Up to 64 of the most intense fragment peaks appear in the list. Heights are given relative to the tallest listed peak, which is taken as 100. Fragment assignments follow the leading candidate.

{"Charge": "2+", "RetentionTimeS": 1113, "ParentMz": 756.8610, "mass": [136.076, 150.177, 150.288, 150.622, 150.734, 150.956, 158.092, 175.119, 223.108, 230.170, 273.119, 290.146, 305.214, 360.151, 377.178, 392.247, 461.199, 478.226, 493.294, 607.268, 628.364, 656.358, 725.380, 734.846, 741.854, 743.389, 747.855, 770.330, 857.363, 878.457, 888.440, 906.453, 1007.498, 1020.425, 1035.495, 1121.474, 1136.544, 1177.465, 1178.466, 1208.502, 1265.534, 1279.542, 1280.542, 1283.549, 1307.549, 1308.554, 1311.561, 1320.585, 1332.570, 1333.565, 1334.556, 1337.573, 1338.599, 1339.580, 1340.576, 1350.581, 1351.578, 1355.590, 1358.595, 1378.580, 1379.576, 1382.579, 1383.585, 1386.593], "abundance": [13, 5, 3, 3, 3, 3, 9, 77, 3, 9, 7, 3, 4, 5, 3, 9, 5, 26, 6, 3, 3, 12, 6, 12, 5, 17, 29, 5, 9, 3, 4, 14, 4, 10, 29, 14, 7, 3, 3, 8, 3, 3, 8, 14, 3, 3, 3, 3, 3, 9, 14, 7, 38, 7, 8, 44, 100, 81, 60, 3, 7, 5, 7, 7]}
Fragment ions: 175.119 = y1, 290.146 = y2, 377.178 = y3, 478.226 = y4, 607.268 = y5, 770.330 = y6, 857.363 = y7, 1020.425 = y8, 1121.474 = y9, 392.247 = b1, 493.294 = b2, 656.358 = b3, 743.389 = b4, 906.453 = b5, 1035.495 = b6, 1136.544 = b7, 1338.599 = b9, 158.092 = y1-NH3, 273.119 = y2-NH3, 360.151 = y3-NH3, 461.199 = y4-NH3, 725.380 = b4-H2O, 888.440 = b5-H2O, 1320.585 = b9-H2O, 628.364 = a3, 878.457 = a5, 1007.498 = a6, 747.855 = prec-H2O^2+, 136.076 = immonium Y, 305.214 = cleaved tag
Ranked matches: {"[+304.2071]-STYSYETSDR": "firm, 99%"}
Modifications: a TMTpro tag on the N-terminus
Cleavages seen: 9 of 9
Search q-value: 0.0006
Order not shown by the fragments: none

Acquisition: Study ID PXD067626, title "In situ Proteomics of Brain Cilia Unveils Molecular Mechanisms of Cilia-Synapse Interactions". The biological material was derived from Mus musculus. Recorded for this sample: extract: streptavidin-enriched biotinylated proteins; fraction: fraction 2. The digestion used trypsin. Precursor fragmentation: HCD.